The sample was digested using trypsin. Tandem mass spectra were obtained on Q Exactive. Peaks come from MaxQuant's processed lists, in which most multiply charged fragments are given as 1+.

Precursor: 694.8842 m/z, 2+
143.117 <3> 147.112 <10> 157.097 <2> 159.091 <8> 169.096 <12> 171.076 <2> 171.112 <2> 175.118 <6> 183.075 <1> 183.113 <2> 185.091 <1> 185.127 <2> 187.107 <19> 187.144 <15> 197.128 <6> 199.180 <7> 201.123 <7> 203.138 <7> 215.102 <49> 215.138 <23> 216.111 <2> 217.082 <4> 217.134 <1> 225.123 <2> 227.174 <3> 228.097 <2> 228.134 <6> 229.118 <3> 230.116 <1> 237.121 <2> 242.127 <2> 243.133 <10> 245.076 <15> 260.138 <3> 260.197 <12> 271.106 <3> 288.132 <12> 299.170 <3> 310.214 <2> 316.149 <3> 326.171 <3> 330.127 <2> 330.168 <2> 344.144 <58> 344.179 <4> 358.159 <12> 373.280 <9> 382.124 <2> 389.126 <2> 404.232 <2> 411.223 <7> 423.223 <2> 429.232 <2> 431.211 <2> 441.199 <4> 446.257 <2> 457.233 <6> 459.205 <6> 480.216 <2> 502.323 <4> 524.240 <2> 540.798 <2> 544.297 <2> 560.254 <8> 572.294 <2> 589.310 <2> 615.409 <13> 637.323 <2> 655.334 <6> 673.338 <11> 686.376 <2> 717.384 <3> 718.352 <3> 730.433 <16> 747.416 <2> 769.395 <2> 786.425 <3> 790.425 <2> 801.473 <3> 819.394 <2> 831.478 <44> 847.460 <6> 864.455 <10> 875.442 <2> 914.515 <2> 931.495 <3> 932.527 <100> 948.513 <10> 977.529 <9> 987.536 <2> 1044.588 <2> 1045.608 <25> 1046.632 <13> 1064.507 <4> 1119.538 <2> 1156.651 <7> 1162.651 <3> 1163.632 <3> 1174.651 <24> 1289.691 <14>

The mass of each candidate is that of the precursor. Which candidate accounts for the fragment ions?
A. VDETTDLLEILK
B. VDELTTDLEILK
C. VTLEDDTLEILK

B

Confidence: good
Marked peaks: 147.112 -> y1, 187.107 -> a2, 187.144 -> int LT-28, 197.128 -> int LT-18, 199.180 -> int IL-28, 201.123 -> int DL-28, 215.102 -> b2, 215.138 -> int LT, 217.082 -> int TD, 225.123 -> int EL-18, 227.174 -> int IL, 229.118 -> int DL, 243.133 -> int EL, 245.076 -> int DE, 260.197 -> y2, 316.149 -> a3, 326.171 -> int ELT-18, 330.168 -> int TDL, 344.144 -> b3, 344.179 -> int ELT, 358.159 -> int DEL, 373.280 -> y3, 429.232 -> a4, 431.211 -> int LTTD, 457.233 -> b4, 459.205 -> int DELT, 502.323 -> y4, 615.409 -> y5, 730.433 -> y6, 831.478 -> y7, 914.515 -> y8-18, 932.527 -> y8, 1045.608 -> y9, 1156.651 -> y10-18, 1174.651 -> y10, 1289.691 -> y11